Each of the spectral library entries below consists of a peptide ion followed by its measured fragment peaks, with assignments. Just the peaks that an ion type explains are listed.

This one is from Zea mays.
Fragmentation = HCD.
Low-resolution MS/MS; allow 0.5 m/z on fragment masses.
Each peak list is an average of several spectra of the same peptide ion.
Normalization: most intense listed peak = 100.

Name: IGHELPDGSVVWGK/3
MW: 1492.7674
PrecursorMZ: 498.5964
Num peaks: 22
159.1 49 immonium W
204.2 81 y_2
308.2 27 b_3
381.6 8 b_7 2+
522.4 24 a_5
532.4 10 b_5-H2O
550.4 100 b_5
551.4 23 b_5 isotope
588.5 39 y_5
675.5 14 y_6
714.5 5 y_7-H2O
732.5 29 y_7
733.5 6 y_7 isotope
762.5 6 b_7
819.5 15 b_8
829.5 8 y_8-H2O
847.6 22 y_8
888.5 32 b_9-H2O
889.5 11 b_9-H2O isotope
906.5 21 b_9
907.5 7 b_9 isotope
987.6 7 b_10-H2O
Posterior probability: 0.99